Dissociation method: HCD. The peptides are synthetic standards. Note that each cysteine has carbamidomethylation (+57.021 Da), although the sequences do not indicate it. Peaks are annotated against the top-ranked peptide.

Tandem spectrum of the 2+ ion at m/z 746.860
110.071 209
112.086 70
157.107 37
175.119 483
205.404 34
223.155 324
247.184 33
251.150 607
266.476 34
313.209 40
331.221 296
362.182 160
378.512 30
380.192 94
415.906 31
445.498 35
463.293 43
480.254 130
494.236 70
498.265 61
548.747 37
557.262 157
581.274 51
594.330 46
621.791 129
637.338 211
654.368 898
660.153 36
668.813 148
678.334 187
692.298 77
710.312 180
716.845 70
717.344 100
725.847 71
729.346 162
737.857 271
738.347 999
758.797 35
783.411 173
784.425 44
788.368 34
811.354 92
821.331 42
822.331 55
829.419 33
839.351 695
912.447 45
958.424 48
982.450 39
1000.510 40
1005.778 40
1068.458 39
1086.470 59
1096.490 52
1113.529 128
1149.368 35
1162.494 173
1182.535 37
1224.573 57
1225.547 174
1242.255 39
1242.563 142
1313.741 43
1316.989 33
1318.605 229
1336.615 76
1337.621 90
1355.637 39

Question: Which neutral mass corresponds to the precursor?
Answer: Applying (m/z − 1.00728) × 2 yields 1491.705 Da.

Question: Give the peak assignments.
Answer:
110.07,immonium H
112.09,immonium R-NH3
157.11,y1-H2O
175.12,y1
223.16,a2
251.15,b2
313.21,y2-H2O
331.22,y2
362.18,b3-H2O
380.19,b3
480.25,int(PPER)
494.24,b4
548.75,y9-NH3^2
557.26,y9^2
581.27,b5
621.79,y10^2
637.34,y5-NH3
654.37,y5
678.33,y11^2
692.30,b6-H2O
710.31,b6
737.86,prec-H2O^2
738.35,prec-NH3^2
783.41,y6
811.35,a7
821.33,b7-H2O
822.33,b7-NH3
839.35,b7
912.45,y7
982.45,y8-NH3
1096.49,y9-NH3
1113.53,y9
1162.49,b10
1224.57,y10-H2O
1225.55,y10-NH3
1242.56,y10
1318.61,b11
1355.64,y11

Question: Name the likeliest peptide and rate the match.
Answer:
- HLENSEEPPERR: secure, 99%

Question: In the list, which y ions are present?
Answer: y1, y2, y5, y6, y7, y9, y10 and y11.

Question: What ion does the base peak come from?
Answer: The ion at m/z 738.347 is prec-NH3^2, corresponding to the whole peptide after loss of ammonia.